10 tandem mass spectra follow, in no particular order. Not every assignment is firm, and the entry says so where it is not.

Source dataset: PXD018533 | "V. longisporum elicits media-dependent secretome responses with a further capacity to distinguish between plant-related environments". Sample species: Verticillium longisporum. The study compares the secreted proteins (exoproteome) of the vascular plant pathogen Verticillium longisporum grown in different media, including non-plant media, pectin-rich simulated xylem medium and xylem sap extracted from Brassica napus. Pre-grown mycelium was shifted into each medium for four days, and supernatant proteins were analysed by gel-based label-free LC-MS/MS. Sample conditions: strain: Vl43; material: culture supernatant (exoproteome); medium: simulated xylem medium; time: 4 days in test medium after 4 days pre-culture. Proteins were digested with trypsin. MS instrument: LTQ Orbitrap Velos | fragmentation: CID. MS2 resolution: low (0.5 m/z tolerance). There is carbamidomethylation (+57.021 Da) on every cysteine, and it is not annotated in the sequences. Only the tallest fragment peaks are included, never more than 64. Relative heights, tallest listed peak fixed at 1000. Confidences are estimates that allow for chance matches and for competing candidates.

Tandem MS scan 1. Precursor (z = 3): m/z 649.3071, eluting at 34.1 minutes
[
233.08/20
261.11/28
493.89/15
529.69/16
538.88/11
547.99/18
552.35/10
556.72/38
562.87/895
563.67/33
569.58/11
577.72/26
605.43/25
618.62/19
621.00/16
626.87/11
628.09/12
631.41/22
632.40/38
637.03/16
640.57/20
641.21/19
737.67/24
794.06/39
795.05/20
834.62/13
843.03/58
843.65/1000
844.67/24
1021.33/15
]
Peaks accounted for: 605.43 (y12++); 843.65 (y16++); 562.87 (y16+++)
First choice: FLPDYTDGHQAGN[+0.9840]PSGLR (prob. 30%); alternatively FLPDYTDGHQ[+0.9840]AGNPSGLR (prob. 25%)
These differ only in where the modification sits.
Observed mass: 1944.899 Da

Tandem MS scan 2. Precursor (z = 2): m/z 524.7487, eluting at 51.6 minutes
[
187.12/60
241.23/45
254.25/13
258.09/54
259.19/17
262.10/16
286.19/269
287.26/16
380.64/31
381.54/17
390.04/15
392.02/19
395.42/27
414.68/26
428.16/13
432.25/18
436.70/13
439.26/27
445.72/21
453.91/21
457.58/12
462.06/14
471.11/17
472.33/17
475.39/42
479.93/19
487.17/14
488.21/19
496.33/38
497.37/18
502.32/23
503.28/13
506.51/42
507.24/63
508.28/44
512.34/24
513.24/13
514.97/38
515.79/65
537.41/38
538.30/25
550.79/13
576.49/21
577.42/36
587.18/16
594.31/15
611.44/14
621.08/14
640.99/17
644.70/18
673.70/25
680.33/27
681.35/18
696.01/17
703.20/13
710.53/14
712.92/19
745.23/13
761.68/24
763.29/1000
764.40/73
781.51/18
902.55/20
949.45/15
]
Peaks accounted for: 577.42 (y4+); 763.29 (y5+); 475.39 (y6++); 286.19 (b2+); 902.55 (b6+); 515.79 (prec-H2O++); 764.40 (y5+ 13C)
First choice: VWWDWQ[+0.9840]K (prob. 98%)
Observed mass: 1047.483 Da

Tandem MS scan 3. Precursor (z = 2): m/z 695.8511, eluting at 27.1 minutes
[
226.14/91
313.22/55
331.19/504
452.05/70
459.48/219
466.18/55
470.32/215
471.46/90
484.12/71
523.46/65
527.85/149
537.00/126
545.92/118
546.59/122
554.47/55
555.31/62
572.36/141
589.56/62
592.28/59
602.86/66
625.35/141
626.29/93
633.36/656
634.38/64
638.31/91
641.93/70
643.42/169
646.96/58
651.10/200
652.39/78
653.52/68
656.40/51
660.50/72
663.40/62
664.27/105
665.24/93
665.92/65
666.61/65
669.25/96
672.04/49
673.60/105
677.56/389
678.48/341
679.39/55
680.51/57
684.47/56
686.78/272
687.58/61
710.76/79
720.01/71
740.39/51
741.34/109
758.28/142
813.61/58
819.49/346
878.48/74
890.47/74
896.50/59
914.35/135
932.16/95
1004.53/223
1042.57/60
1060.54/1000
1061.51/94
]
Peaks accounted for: 331.19 (y3+); 459.48 (y4+); 633.36 (y6+); 819.49 (y7+); 890.47 (y8+); 1004.53 (y9+); 602.86 (y11++); 572.36 (b6+); 758.28 (b7+); 1060.54 (b10+); 643.42 (b12++); 313.22 (y3-H2O+); 554.47 (b6-H2O+); 555.31 (b6-NH3+); 740.39 (b7-H2O+); 741.34 (b7-NH3+); 914.35 (b9-H2O+); 1042.57 (b10-H2O+); 686.78 (prec-H2O++); 634.38 (y6+ 13C); 1061.51 (b10+ 13C)
First choice: VSSLNAWSSKPQS (prob. 99%)
Observed mass: 1389.688 Da

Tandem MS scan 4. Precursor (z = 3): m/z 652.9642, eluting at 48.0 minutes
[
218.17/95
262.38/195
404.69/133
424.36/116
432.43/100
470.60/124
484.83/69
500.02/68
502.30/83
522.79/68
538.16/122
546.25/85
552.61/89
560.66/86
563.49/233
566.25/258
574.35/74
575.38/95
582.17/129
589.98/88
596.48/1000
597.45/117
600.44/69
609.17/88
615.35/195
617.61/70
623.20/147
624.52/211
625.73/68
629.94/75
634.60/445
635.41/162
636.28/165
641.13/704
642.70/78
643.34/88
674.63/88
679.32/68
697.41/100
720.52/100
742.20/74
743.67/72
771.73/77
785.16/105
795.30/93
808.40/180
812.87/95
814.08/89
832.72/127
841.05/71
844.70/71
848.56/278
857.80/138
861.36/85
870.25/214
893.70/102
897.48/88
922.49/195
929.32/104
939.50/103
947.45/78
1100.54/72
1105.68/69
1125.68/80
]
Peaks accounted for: 262.38 (y2+); 432.43 (y4+); 808.40 (y7+); 939.50 (y8+); 470.60 (y8++); 1125.68 (y9+); 563.49 (y9++); 720.52 (y12++); 832.72 (b7+); 575.38 (b9++); 848.56 (b14++)
First choice: EIQFN[+0.9840]QAWMTQM[+15.9949]GIDK (prob. 30%); alternatively EIQFNQ[+0.9840]AWMTQM[+15.9949]GIDK (prob. 20%); alternatively EIQ[+0.9840]FNQAWMTQM[+15.9949]GIDK (prob. 10%)
These differ only in where the modification sits.
Observed mass: 1955.871 Da

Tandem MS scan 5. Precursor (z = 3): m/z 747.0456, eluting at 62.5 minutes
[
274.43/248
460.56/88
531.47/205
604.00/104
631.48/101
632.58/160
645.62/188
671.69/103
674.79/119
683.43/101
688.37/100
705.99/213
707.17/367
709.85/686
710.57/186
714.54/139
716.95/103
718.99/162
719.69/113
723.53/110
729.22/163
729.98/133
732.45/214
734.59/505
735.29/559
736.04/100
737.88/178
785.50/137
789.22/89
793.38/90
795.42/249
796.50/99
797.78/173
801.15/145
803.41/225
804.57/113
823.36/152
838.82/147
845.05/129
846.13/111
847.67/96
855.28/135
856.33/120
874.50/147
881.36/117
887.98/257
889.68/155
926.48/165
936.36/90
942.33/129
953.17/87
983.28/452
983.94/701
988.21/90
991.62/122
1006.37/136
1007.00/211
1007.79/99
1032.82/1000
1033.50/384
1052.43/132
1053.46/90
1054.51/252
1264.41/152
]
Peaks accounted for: 274.43 (y2+); 645.62 (y5+); 732.45 (y6+); 803.41 (y7+); 874.50 (y8+); 889.68 (b8+); 1052.43 (b9+); 683.43 (b12++); 718.99 (b13++); 983.94 (b18++); 1032.82 (b19++); 714.54 (y6-H2O+); 785.50 (y7-H2O+); 709.85 (b13-H2O++); 789.22 (b15-H2O++); 804.57 (y7+ 13C); 1053.46 (b9+ 13C)
First choice: LM[+15.9949]EN[+0.9840]GIDVYIVTAASEELVR (prob. 60%)
Observed mass: 2238.115 Da

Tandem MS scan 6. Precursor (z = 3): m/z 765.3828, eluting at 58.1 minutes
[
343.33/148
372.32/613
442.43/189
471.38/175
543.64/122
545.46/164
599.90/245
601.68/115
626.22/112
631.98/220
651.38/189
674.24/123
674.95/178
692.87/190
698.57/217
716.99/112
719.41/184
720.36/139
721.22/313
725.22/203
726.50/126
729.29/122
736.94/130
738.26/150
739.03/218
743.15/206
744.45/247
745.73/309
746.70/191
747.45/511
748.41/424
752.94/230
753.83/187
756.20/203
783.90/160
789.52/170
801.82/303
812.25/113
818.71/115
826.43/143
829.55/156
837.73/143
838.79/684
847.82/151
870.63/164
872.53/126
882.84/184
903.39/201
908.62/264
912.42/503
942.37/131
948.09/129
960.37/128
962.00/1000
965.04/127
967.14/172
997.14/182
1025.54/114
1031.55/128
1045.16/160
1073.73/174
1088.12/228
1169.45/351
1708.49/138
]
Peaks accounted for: 372.32 (y4+); 471.38 (y5+); 626.22 (b5+); 908.62 (b8+); 719.41 (b13++); 912.42 (b17++); 962.00 (b18++); 789.52 (b15-H2O++)
First choice: TIYFTPNAGFPEVASVEVPAGQ (prob. 90%)
Observed mass: 2293.127 Da

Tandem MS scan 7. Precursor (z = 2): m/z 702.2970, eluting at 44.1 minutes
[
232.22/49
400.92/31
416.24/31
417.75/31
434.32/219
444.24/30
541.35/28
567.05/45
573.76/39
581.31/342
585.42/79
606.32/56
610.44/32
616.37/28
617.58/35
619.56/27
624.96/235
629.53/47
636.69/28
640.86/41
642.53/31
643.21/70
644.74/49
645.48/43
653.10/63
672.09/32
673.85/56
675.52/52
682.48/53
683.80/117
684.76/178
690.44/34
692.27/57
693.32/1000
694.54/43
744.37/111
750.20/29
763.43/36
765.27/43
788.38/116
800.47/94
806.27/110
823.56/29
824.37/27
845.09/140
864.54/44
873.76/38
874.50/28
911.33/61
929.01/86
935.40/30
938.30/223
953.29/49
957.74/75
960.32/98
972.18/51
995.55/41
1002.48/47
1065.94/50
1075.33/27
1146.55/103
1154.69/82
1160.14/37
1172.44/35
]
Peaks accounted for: 232.22 (y2+); 434.32 (y4+); 581.31 (y5+); 744.37 (y6+); 960.32 (y8+); 1146.55 (y9+); 444.24 (b3+); 1172.44 (b9+); 541.35 (b4-H2O+); 643.21 (b5-NH3+); 806.27 (b6-NH3+); 693.32 (prec-H2O++)
First choice: QEWDTYFSN[+0.9840]GR (prob. 98%)
Observed mass: 1402.579 Da

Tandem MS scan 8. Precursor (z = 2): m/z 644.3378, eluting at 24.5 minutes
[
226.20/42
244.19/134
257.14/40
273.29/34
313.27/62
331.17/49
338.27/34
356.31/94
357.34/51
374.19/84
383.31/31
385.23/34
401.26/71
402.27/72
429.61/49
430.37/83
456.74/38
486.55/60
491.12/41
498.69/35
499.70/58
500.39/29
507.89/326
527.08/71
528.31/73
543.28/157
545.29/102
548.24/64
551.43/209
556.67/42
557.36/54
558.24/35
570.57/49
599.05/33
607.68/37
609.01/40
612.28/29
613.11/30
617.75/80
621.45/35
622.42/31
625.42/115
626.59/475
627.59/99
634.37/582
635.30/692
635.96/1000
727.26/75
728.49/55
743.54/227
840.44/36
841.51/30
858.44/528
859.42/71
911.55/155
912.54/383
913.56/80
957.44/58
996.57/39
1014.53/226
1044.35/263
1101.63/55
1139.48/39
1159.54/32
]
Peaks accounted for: 244.19 (y2+); 543.28 (y6+); 743.54 (y8+); 858.44 (y9+); 957.44 (y10+); 1014.53 (y11+); 507.89 (y11++); 1101.63 (y12+); 551.43 (y12++); 331.17 (b3+); 430.37 (b4+); 545.29 (b5+); 1044.35 (b11+); 226.20 (y2-H2O+); 840.44 (y9-H2O+); 996.57 (y11-H2O+); 313.27 (b3-H2O+); 527.08 (b5-H2O+); 528.31 (b5-NH3+); 727.26 (b7-H2O+); 402.27 (a4+); 635.30 (prec-H2O++)
First choice: WSGVN[+0.9840]VTGGGKPK (prob. 99%)
Observed mass: 1286.661 Da

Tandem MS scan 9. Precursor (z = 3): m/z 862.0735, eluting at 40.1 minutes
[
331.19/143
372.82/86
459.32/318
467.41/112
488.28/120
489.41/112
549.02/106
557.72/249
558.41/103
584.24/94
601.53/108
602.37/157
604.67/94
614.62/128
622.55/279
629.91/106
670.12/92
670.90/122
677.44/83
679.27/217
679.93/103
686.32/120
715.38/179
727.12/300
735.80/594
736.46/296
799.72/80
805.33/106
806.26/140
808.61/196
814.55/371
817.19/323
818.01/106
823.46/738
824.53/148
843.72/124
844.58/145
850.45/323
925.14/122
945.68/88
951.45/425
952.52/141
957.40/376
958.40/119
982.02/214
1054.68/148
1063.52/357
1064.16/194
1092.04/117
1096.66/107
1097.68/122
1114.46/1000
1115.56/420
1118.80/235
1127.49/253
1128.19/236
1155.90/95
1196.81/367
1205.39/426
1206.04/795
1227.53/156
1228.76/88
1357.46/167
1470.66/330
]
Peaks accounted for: 331.19 (y3+); 459.32 (y5+); 736.46 (y7+); 823.46 (y8+); 951.45 (y9+); 1114.46 (y10+); 614.62 (y11++); 814.55 (y15++); 945.68 (y17++); 957.40 (b8+); 679.27 (b12++); 1470.66 (b13+); 735.80 (b13++); 817.19 (b14++); 925.14 (b16++); 982.02 (b17++); 1063.52 (b18++); 1092.04 (b19++); 1127.49 (b20++); 1155.90 (b21++); 1206.04 (b22++); 808.61 (b14-H2O++); 1054.68 (b18-H2O++); 1196.81 (b22-H2O++); 805.33 (y8-H2O+ or y15-H2O++); 1227.53 (y11+ or b11-NH3+); 824.53 (y8+ 13C); 952.52 (y9+ 13C); 958.40 (b8+ 13C); 1115.56 (y10+ 13C)
First choice: SIDHNQYVN[+0.9840]GDLIYQSNYGAGVR (prob. 85%)
Observed mass: 2583.199 Da

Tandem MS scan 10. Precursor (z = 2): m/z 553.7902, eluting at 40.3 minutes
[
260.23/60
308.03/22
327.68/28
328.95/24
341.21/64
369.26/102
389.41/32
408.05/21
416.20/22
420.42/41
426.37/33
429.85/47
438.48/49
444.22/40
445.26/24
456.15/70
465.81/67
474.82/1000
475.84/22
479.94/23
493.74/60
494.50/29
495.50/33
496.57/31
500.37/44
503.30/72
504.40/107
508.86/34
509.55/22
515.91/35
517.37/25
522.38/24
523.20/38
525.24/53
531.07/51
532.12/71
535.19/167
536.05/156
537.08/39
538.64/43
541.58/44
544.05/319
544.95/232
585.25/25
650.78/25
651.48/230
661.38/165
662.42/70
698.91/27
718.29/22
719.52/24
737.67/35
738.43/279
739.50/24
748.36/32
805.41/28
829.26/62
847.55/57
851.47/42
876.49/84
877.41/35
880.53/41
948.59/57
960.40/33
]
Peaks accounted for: 260.23 (y2+); 389.41 (y3+); 504.40 (y4+); 651.48 (y5+); 738.43 (y6+); 851.47 (y7+); 948.59 (y8+); 474.82 (y8++); 369.26 (b4+); 847.55 (b8+); 341.21 (a4+); 739.50 (y6+ 13C)
First choice: TGPLSFN[+0.9840]ELK (prob. 99%)
Observed mass: 1105.566 Da